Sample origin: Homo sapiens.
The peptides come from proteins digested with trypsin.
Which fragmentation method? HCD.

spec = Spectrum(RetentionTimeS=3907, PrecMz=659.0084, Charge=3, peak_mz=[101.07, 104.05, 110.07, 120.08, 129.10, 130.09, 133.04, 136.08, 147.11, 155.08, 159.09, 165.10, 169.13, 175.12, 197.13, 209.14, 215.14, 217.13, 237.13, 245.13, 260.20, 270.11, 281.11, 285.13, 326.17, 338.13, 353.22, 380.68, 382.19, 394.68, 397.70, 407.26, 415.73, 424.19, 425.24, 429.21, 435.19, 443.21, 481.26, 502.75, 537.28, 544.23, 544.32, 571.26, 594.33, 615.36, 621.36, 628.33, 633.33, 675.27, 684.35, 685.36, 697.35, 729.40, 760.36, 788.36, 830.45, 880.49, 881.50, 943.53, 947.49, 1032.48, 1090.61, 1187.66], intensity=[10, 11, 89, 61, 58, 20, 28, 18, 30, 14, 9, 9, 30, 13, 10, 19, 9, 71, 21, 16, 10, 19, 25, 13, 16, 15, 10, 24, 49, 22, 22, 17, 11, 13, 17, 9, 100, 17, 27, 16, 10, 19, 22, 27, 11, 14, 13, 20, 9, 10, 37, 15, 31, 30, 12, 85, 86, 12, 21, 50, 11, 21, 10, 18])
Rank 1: IMHVFC[Carbamidomethyl]PFLTNAHFIK - 99%
Monoisotopic mass: 1974.0008 Da | Error: +1.3 ppm | Explained intensity: 64% | Bonds covered: 14 of 15 | Source protein: EF-hand calcium-binding domain-containing protein 6 (EFCAB6, Q5THR3) | Protein positions: 532-547 | Taxon: Homo sapiens | Precursor neutral mass: 1974.003 Da | Order taken from the database: I1-M2
Labelled peaks: 110.07: H immonium; 830.45: y(7); 788.36: b(6); 217.13: a(2); 120.08: F immonium; 129.10: y(1)-H2O; 943.53: y(8); 382.19: b(3); 147.11: y(1); 729.40: y(6); 133.04: C(cam) immonium; 481.26: b(4); 544.32: y(4); 394.68: b(6)(2+); 237.13: int. HV; 1032.48: b(8); 628.33: b(5); 130.09: y(1)-NH3; 544.23: int. HVFC[Carbamidomethyl]; 209.14: int. HV-CO; 1187.66: y(10); 443.21: b(7)(2+); 407.26: y(3); 245.13: b(2); 615.36: y(5); 424.19: int. TNAH; 285.13: int. HF; 760.36: a(6); 104.05: M immonium; 415.73: y(7)(2+); 594.33: y(10)(2+); 1090.61: y(9); 197.13: int. LT-H2O; 260.20: y(2); 215.14: int. LT